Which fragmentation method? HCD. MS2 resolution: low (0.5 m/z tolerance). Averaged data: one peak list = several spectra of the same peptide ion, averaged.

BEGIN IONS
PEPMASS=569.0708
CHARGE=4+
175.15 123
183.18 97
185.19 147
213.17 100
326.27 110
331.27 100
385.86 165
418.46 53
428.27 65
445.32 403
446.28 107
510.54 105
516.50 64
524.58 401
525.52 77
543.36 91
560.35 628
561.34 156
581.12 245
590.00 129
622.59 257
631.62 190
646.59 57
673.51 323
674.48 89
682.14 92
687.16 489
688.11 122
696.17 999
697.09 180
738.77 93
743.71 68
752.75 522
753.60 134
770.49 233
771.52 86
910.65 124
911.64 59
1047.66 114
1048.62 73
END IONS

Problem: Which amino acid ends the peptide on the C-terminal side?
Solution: Arginine [R].

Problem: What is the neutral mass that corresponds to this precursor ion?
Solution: From (m/z − 1.00728) × 4 we get 2272.254 Da.

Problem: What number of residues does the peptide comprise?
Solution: Length: 20 residues.

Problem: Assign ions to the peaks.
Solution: 175.15 = y1, 331.27 = y3, 445.32 = y4, 560.35 = y5, 673.51 = y6, 770.49 = y7, 385.86 = y7++, 213.17 = b2, 326.27 = b3, 910.65 = b8, 1047.66 = b9, 524.58 = b9++, 581.12 = b10++, 631.62 = b11++, 696.17 = b12++, 752.75 = b13++, 428.27 = y4-NH3, 543.36 = y5-NH3, 622.59 = b11-H2O++, 687.16 = b12-H2O++, 743.71 = b13-H2O++, 185.19 = a2, 446.28 = y4 13C, 561.34 = y5 13C, 674.48 = y6 13C, 771.52 = y7 13C, 911.64 = b8 13C, 1048.62 = b9 13C

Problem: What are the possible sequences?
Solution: LVLLDREAHITELPLDNGVR
ID confidence: secure, 99%
Other contenders: none in contention

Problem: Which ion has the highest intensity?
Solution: For m/z 696.17, the assignment is b12++: the first 12 residues (LVLLDREAHITE), charge 2+.

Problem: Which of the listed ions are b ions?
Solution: b2, b3, b8, b9, b10, b11, b12 and b13.

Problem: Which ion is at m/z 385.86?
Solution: The peak at m/z 385.86 is y7++: the last 7 residues (PLDNGVR), charge 2+.

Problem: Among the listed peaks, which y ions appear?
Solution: y1, y3, y4, y5, y6 and y7.